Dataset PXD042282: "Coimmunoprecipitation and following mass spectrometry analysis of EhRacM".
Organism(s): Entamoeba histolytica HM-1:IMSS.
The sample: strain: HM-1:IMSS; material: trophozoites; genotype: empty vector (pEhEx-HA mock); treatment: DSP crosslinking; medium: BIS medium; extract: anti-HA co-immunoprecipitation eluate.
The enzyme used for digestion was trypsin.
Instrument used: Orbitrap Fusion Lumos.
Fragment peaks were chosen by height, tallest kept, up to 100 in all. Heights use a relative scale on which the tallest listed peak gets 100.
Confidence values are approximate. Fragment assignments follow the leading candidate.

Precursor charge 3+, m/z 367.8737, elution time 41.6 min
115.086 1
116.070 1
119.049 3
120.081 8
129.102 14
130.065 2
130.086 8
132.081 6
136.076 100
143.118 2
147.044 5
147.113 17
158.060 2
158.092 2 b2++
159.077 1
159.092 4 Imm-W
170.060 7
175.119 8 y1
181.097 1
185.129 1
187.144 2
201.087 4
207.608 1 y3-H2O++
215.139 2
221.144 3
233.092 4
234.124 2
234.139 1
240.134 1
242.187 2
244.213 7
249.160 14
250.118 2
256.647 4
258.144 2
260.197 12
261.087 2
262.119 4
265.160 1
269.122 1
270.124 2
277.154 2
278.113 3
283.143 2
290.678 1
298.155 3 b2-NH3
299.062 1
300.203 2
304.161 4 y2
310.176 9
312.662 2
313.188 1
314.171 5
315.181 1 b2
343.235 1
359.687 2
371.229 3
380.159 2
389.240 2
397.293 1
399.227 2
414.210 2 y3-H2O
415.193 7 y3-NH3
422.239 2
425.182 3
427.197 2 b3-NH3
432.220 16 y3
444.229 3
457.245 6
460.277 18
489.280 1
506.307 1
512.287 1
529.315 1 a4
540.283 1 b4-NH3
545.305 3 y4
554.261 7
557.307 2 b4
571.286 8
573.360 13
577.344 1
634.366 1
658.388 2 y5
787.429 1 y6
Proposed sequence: WKEIIQER
Probability: 0.99
Monoisotopic mass: 1100.5978 Da
Cleavages seen: 6 of 7
Protein: Adhesin 112 (EhADH112) (EHI_181220, A0A8U0WNY2)
Protein positions: 529-536
Organism: Entamoeba histolytica